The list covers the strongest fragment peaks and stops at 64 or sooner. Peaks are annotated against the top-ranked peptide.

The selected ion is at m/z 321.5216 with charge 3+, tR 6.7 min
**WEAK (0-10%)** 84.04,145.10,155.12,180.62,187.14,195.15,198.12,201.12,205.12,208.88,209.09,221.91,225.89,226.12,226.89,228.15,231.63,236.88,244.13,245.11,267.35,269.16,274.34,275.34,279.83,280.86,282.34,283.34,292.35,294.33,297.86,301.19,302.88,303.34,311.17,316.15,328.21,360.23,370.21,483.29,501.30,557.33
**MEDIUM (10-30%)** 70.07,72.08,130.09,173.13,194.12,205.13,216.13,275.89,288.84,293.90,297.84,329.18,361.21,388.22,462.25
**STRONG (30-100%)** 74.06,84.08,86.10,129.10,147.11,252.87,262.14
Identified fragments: [(72.08, "imm(V)"), (74.06, "y1++"), (84.08, "imm(K-NH3)"), (86.10, "imm(L/I)"), (129.10, "y1-H2O+"), (130.09, "y1-NH3+"), (147.11, "y1+"), (173.13, "int TV-CO"), (201.12, "int TV"), (231.63, "y4++"), (244.13, "y2-H2O+"), (245.11, "y2-NH3+"), (262.14, "y2+"), (269.16, "b3-H2O+"), (316.15, "int TVD"), (361.21, "y3+"), (370.21, "b4-H2O+"), (388.22, "b4+"), (462.25, "y4+"), (483.29, "b5-H2O+"), (501.30, "b5+"), (557.33, "y5-H2O+")]
Leading candidate: GKTTLTVDK, medium, 65% / SKATLTVDK, very low, 20%
Neutral mass: 961.543 Da

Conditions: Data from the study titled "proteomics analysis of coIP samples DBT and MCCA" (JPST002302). The sample analysed here came from Mus musculus. The proteins were cleaved with trypsin. Setup: Q Exactive, HCD.